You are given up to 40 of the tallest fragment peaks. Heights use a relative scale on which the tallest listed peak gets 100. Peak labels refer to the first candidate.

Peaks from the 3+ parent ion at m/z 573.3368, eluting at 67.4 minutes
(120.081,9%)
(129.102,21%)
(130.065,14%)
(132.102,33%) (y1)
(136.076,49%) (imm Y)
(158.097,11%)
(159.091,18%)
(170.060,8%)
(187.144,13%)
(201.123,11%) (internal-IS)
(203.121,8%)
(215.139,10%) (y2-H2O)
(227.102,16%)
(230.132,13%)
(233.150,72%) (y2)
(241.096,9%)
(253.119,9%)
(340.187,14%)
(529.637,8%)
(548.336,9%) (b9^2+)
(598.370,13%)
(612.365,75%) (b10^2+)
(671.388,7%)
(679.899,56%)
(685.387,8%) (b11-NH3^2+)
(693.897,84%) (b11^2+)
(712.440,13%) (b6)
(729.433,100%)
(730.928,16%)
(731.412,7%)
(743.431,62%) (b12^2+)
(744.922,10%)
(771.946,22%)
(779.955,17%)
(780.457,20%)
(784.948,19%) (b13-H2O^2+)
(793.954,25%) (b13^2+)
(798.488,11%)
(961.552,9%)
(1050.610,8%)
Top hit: RLIISELRNQYVTL
Conf.: 0.90
Runners-up: none in contention
Share of listed intensity explained: 50%
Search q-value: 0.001
Protein: Proteasome activator complex subunit 3 (PSME3, P61289)
Location: 218-231
Taxon: Homo sapiens
Residues the ladder does not order: R1-E6, L7-N9

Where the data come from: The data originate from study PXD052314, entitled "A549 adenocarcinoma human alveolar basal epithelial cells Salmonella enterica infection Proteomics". Species in the dataset: Escherichia coli and Homo sapiens. The sample: strain: A549; material: cells. A protease was not used on the sample before the peptides were measured. Acquisition: HCD on Orbitrap Exploris 480.